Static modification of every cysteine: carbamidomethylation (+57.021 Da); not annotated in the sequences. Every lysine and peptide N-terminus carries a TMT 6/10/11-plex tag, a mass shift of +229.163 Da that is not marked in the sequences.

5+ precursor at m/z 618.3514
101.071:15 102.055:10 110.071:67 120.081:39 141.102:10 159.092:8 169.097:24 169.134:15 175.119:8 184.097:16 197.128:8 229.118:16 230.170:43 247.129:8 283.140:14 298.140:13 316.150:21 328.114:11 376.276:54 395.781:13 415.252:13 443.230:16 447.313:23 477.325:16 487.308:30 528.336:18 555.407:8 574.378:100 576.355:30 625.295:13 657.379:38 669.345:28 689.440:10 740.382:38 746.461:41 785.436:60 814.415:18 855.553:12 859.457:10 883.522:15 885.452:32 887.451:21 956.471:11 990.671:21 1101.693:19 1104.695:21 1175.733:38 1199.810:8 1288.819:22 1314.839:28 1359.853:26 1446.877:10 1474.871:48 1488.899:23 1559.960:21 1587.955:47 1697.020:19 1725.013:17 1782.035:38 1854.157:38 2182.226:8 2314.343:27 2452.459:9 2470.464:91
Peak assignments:
ion	m/z
y(1)	376.28
y(2)	477.33
y(3)	574.38
y(6)	855.55
b(2)	415.25
b(3)	528.34
b(4)	657.38
b(5)	785.44
int(PGQ)	283.14
int(PGQVQD)	625.30
imm(Q)	101.07
imm(E)	102.06
imm(F)	120.08
intact tag	230.17
Match: GQLEQPVFAPAPGQVQDIQPALPTK
ID confidence: 0.90
Competing matches: none
Modified residues: only the fixed ones
Matched intensity: 28%
Cleavages seen: 8 of 24
Protein: Involucrin (IVL, P07476)
Residues: 538-562
Species: Homo sapiens

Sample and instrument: Organism of origin: Homo sapiens. Enzyme: trypsin. MS/MS acquired on Q Exactive HF-X. The peak lists were processed by MaxQuant, which moves fragments of known charge to their 1+ m/z.